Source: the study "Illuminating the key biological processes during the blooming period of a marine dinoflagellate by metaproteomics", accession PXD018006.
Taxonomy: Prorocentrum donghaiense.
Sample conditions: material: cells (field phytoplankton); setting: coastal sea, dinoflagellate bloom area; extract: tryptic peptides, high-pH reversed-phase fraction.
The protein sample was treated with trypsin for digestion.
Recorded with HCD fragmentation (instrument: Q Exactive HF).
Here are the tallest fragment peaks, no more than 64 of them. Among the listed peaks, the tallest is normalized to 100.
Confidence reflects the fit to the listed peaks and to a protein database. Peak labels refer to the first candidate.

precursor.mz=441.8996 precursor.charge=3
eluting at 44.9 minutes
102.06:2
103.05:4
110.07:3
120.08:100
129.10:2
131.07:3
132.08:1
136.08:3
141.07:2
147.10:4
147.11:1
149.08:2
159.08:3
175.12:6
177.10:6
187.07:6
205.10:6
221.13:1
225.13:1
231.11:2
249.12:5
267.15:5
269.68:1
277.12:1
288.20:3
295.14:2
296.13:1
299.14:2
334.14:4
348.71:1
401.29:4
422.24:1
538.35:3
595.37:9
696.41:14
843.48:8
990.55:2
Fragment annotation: 102.06 (immonium E), 110.07 (immonium H), 120.08 (immonium F), 141.07 (int(TG-H2O)), 159.08 (int(TG)), 175.12 (y1), 177.10 (a2), 187.07 (int(GE)), 205.10 (b2), 221.13 (int(FT-CO)), 231.11 (int(FT-H2O)), 249.12 (int(FT)), 267.15 (int(FF-CO)), 269.68 (y4(2+)), 277.12 (int(EF)), 288.20 (y2), 295.14 (int(FF)), 296.13 (int(TGH)), 334.14 (b3), 348.71 (y6(2+)), 401.29 (y3), 422.24 (y7(2+)), 538.35 (y4), 595.37 (y5), 696.41 (y6), 843.48 (y7), 990.55 (y8)
Top hit: FGEFFTGHLLR
Conf.: confident, 99%
Also possible: nothing close
Chemical formula: C64H90N16O15 | Calculated monoisotopic mass: 1322.6772 Da | Intensity explained: 90% | Cleavages seen: 9 of 10 | Observed mass: 1322.677 Da